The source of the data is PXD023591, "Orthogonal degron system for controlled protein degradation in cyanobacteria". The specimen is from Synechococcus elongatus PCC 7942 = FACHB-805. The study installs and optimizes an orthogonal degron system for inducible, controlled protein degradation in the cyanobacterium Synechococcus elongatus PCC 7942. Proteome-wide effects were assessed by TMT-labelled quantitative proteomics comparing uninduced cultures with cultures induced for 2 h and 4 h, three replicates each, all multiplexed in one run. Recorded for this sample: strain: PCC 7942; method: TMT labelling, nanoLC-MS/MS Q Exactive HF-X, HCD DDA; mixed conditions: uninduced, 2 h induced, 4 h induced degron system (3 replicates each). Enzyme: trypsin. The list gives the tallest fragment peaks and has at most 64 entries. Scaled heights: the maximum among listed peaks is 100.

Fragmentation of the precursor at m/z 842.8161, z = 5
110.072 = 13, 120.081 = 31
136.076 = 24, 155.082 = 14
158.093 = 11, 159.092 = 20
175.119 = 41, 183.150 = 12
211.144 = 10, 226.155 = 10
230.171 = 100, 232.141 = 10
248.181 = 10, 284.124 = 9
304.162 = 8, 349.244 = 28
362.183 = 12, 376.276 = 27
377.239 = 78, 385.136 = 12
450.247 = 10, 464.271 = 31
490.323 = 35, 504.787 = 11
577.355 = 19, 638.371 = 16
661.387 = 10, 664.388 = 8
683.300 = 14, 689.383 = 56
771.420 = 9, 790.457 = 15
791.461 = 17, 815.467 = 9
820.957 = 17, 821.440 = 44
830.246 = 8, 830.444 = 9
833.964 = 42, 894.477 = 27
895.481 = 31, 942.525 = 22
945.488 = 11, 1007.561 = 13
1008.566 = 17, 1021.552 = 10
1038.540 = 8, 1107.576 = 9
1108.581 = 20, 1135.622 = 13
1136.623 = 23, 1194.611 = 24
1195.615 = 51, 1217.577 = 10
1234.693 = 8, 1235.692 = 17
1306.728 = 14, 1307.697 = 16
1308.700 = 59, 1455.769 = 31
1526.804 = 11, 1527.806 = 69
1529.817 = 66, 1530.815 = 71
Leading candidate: [TMT6plex]-FSPQPGVPADEAGAAIAAESSTGTWTTVWTDLLTDM[Oxidation]DR
Estimated confidence: tentative
Precursor neutral mass: 4209.044 Da
What each peak is: {"immonium F": 120.081, "y(1)-NH3+": 158.093, "immonium W": 159.092, "y(1)+": 175.119, "intact tag": 230.171, "int PAD": 284.124, "a(1)+": 349.244, "b(1)+": 377.239, "b(2)+": 464.271, "a(4)+": 661.387, "b(4)+": 689.383, "b(7)+": 942.525, "y(10)-CH4SO+": 1217.577}